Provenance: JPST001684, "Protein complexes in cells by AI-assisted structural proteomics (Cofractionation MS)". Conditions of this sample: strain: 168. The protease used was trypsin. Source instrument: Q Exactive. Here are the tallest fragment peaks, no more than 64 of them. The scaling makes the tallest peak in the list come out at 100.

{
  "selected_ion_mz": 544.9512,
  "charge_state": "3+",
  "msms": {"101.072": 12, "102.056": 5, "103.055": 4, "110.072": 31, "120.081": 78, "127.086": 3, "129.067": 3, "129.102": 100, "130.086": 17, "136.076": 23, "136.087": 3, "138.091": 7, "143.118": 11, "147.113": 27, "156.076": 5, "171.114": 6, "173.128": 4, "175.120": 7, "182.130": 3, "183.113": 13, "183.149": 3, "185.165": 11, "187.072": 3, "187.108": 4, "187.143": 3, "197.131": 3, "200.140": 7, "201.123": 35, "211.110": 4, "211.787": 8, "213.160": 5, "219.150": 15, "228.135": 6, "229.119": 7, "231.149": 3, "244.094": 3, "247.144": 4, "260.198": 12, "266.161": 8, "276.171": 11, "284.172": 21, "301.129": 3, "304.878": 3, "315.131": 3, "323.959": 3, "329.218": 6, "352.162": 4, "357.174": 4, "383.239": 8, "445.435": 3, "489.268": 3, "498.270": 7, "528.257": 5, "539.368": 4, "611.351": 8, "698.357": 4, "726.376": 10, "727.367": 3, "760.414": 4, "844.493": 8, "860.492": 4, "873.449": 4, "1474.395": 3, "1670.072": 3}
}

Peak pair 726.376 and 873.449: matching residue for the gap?
The separation is 147.073, consistent with phenylalanine (F) at residue mass 147.068.

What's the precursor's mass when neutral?
Result 1631.832 Da; calc: (m/z − 1.00728) × 3.

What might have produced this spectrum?
#1 FKLGGEQFDIDVHK (0.99)

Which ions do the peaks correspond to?
147.113 → y1
284.172 → y2
383.239 → y3
498.270 → y4
611.351 → y5
726.376 → y6
873.449 → y7
276.171 → b2
129.102 → y1-H2O
130.086 → y1-NH3
266.161 → y2-H2O
228.135 → internal LGG
244.094 → internal GGE
315.131 → internal GEQ
352.162 → internal DVH
357.174 → internal LGGE
101.072 → imm. Q
102.056 → imm. E
110.072 → imm. H
120.081 → imm. F